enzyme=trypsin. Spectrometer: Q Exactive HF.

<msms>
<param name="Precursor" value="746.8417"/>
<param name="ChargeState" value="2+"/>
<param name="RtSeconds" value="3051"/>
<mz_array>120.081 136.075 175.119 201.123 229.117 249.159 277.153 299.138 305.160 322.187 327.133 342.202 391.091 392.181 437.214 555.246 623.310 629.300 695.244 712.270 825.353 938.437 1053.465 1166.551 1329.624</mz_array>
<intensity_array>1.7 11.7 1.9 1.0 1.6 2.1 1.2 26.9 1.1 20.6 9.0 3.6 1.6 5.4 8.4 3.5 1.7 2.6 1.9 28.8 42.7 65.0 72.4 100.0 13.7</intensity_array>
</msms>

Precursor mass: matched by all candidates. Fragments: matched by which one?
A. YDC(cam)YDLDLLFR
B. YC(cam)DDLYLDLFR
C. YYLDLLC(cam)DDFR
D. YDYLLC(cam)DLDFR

(C)
Matched b and y ions: 3 for A, 3 for B, 11 for C and 7 for D.

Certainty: 99%
Peak labels:
m/z 120.081: imm. F
m/z 136.075: imm. Y
m/z 175.119: y1
m/z 201.123: int(LD-CO)
m/z 229.117: int(LD)
m/z 249.159: int(YL-CO)
m/z 277.153: int(YL)
m/z 299.138: a2
m/z 305.160: y2-NH3
m/z 322.187: y2
m/z 327.133: b2
m/z 342.202: int(LDL)
m/z 391.091: int(C(cam)DD)
m/z 392.181: int(YLD)
m/z 437.214: y3
m/z 555.246: b4
m/z 695.244: y5-NH3
m/z 712.270: y5
m/z 825.353: y6
m/z 938.437: y7
m/z 1053.465: y8
m/z 1166.551: y9
m/z 1329.624: y10